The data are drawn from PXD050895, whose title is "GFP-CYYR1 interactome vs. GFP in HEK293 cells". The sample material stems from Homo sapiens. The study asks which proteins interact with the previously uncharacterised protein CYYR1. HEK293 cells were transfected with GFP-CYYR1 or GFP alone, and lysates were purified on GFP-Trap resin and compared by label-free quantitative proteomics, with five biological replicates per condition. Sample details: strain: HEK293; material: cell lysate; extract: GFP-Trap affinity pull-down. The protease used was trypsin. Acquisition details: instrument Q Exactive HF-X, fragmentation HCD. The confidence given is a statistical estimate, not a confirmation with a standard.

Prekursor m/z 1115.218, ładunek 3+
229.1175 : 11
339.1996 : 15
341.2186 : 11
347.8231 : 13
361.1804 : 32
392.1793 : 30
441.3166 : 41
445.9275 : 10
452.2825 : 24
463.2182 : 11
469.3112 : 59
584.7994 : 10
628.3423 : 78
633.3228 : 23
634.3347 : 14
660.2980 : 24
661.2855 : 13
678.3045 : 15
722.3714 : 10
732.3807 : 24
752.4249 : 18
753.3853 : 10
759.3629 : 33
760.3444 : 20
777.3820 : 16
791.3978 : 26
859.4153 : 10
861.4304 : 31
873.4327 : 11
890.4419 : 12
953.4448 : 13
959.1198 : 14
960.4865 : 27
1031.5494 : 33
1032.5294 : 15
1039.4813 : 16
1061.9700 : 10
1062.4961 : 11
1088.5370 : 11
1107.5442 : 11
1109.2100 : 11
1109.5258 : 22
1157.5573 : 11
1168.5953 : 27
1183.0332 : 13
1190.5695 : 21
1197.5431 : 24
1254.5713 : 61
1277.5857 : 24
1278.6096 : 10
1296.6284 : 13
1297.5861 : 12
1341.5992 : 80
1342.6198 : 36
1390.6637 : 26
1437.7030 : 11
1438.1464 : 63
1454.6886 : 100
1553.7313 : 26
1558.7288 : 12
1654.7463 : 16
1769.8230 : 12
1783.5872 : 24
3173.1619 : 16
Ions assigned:
633.3228,y6
732.3807,y7 +V
861.4304,y8 +E
960.4865,y9 +V
1031.5494,y10 +A
1168.5953,y11 +H
584.7994,y11^2
722.3714,y13^2 +FQ
1558.7288,y14 +D
1061.9700,y20^2
1183.0332,y22^2 +EL
1296.6284,y24^2 +QV
1438.1464,y27^2 +PAD
469.3112,b4
752.4249,b7 +PAD
1088.5370,b20^2
339.1996,b3-17
452.2825,b4-17
1297.5861,b24-18^2
441.3166,a4
1109.2100,precursor-18^3
1109.5258,precursor-17^3
Rank 1: KLNIPADQVELSMGMSADFQHAVEVGSTNVR (90%)
Chemical formula: C142H231N41O48S2
Monoisotopic mass: 3342.6337 Da
Bond coverage: 12 of 30
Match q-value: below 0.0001
Protein match: Pyridoxal phosphate homeostasis protein (PLPBP, O94903)
Location: 211-241
Taxon: Homo sapiens
Precursor neutral mass: 3342.632 Da